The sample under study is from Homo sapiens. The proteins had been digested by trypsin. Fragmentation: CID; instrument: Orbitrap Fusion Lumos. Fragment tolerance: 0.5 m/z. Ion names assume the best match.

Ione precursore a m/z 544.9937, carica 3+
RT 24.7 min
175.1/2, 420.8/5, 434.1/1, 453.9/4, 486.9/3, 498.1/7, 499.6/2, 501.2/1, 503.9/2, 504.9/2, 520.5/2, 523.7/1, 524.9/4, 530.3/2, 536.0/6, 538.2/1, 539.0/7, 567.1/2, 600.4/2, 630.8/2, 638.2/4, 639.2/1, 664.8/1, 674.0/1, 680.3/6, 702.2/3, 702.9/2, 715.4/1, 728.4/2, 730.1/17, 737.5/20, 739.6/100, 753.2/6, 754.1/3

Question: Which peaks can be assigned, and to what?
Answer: 539.0: p-H2O^3; 600.4: y_7^2; 630.8: b_5^2; 680.3: b_6^2; 730.1: b_7^2

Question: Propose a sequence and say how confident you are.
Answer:
* [+304.2071]-EK[+304.2071]EHQVVR - 0.99

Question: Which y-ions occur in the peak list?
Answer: y7.

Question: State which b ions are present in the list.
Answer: b5, b6 and b7.

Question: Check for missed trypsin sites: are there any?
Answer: 1; cleavage was missed after K2.

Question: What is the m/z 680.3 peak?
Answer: The annotation at m/z 680.3 is b_6^2, which stands for the first 6 residues (EKEHQV), charge 2+.